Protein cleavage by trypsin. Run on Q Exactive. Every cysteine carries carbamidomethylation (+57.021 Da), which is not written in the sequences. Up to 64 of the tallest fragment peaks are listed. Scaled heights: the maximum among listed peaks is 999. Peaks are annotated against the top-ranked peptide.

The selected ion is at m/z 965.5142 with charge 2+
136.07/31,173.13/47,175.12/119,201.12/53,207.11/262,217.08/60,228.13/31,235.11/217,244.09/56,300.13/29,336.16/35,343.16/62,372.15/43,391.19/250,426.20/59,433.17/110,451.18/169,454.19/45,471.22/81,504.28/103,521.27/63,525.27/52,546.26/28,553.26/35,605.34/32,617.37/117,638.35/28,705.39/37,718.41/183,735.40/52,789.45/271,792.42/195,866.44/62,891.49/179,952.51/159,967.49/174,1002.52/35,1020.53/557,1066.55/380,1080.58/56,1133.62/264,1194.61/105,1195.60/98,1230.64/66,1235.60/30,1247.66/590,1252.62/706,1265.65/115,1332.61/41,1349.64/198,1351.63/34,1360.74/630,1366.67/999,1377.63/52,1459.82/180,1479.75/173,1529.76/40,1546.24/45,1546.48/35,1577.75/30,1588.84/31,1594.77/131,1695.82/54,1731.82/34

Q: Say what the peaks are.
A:
y1 +R	175.12
y7	705.39
y8 +S	792.42
y9 +V	891.49
y10 +E	1020.53
y11 +I	1133.62
y12 +N	1247.66
y13 +L	1360.74
y14 +V	1459.82
y15 +E	1588.84
b3 +VGA	228.13
b5 +NE	471.22
y10-18	1002.52
y12-17	1230.64
b5-17	454.19
b6-17	553.26
int SL-28	173.13
int SL	201.12
int NE	244.09
int NEV	343.16
int GANE	372.15

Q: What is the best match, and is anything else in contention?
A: VGANEVLNIEVSSATSLAR
Posterior probability: 99%
Alternative assignments: nothing close
Probably co-isolated: SFTDINGENYATLISER [z=2] - b2 235.11, b3 336.16, y3 391.19, b4 451.18, y4 504.28, y5 617.37, y6 718.41, y7 789.45, y8 952.51, y9 1066.55, y10 1195.60, y11 1252.62, y12 1366.67, y13 1479.75, y14 1594.77, y15 1695.82